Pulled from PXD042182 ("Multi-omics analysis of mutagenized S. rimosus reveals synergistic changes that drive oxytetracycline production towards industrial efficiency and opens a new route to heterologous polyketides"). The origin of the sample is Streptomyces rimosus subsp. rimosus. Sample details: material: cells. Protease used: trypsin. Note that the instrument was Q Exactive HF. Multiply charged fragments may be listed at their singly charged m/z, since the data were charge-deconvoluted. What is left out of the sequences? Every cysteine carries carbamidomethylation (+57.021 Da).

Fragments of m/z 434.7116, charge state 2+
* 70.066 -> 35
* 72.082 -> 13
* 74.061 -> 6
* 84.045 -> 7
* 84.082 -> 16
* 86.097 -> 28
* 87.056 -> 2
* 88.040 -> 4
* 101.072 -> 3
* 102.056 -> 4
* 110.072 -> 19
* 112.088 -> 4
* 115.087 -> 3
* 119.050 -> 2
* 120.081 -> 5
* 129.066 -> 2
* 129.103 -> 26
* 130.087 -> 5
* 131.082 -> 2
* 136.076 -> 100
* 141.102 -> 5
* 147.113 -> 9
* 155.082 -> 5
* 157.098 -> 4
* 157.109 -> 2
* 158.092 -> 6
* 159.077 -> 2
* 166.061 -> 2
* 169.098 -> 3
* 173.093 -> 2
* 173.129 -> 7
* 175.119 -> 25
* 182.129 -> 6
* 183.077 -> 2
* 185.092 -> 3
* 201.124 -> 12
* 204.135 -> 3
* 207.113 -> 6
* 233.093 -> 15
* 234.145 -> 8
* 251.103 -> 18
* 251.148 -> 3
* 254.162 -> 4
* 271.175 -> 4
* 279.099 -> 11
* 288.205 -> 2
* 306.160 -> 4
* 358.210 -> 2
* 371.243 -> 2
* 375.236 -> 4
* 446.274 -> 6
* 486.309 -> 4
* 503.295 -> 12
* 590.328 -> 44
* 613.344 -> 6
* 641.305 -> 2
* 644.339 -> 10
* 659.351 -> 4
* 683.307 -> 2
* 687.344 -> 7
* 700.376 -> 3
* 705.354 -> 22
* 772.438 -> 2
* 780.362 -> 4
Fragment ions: {"y(1)": 175.119, "y(2)": 288.205, "y(3)": 375.236, "y(4)": 446.274, "y(5)": 503.295, "y(6)": 590.328, "y(7)": 705.354, "b(2)": 279.099, "y(1)-18": 157.109, "y(1)-17": 158.092, "y(2)-17": 271.175, "y(3)-17": 358.210, "y(7)-18": 687.344, "a(2)": 251.103, "int(GA-28)": 101.072, "int(GA)": 129.066, "int(AS-28)": 131.082, "int(AS)": 159.077, "int(SI-28)": 173.129, "int(SI)": 201.124, "immonium L/I": 86.097, "immonium D": 88.040, "immonium R-17": 112.088, "immonium Y": 136.076}
Rank 1: YDSGASIR
Match probability: 99%
Modifications: none
Elemental formula: C36H57N11O14
Matched intensity: 55%
Bonds covered: 7 of 7
Order not fixed by the main ion series: none